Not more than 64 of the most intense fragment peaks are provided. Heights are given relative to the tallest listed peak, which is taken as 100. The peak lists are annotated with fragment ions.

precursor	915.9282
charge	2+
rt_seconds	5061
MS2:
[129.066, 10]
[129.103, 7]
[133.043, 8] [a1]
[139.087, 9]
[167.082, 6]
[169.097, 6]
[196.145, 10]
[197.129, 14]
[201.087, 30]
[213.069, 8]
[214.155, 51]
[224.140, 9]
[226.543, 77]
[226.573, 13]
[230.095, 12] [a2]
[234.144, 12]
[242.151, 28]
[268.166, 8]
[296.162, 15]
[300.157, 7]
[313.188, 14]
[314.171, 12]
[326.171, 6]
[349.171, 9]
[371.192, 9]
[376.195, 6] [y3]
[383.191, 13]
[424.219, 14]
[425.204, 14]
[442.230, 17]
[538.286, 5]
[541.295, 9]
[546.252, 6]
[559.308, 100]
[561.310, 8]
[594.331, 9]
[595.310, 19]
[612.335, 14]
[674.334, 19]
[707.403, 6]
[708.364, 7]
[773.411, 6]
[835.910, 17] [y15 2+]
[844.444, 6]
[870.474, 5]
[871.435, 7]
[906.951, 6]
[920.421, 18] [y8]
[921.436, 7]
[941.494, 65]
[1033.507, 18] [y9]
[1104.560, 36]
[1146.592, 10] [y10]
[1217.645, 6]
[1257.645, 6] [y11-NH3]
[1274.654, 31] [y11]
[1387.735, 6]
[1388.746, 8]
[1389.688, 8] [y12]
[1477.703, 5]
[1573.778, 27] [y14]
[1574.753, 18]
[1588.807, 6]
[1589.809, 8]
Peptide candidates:
1. C(+57.02)PPSDQLLNALMDNSR, 0.99
Explained intensity: 16%
Residues the ladder does not order: P3-S4, N9-D13, N14-R16
Further peaks fit a co-eluting peptide: QIAELGIYPAVDPLDSK (2+), giving y2 234.144, b2 242.151, b3 313.188, y3 349.171, b4 442.230, y5 559.308, b6 612.335, y6 674.334, y8 844.444, y9 941.494, y10 1104.560, y11 1217.645

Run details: Derived from Fomitopsis pinicola. Peptides were produced with trypsin as the protease. The instrument in this experiment was Orbitrap Exploris 480.